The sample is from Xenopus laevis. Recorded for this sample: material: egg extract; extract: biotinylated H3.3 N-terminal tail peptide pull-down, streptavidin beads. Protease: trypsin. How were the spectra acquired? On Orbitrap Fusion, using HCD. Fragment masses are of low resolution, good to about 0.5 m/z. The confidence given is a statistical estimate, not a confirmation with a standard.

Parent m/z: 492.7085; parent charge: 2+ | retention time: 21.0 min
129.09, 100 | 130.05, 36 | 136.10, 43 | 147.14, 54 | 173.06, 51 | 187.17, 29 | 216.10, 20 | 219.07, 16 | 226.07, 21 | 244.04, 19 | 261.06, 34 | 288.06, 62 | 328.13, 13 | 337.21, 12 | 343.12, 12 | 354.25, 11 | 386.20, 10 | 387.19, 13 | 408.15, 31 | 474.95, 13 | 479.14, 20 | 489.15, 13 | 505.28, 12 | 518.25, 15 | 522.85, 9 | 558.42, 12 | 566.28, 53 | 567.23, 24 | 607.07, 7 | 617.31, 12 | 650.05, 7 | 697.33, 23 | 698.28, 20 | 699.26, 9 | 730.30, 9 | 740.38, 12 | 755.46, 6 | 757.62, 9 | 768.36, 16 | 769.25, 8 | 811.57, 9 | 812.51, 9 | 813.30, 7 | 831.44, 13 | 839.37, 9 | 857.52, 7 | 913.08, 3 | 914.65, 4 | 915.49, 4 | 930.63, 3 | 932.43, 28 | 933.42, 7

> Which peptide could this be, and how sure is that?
{"DGDMSAFNK": "near certain"}

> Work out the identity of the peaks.
* 147.14 = y1
* 261.06 = y2
* 408.15 = y3
* 479.14 = y4
* 566.28 = y5
* 697.33 = y6
* 173.06 = b2
* 288.06 = b3
* 129.09 = y1-H2O
* 244.04 = y2-NH3
* 567.23 = y5+i

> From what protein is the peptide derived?
Eukaryotic translation initiation factor 4E nuclear import factor 1 S homeolog isoform X1 (eif4enif1.S, A0A8J1LRY4), residues 502 to 510; the same sequence is also encoded elsewhere (other genes: 3).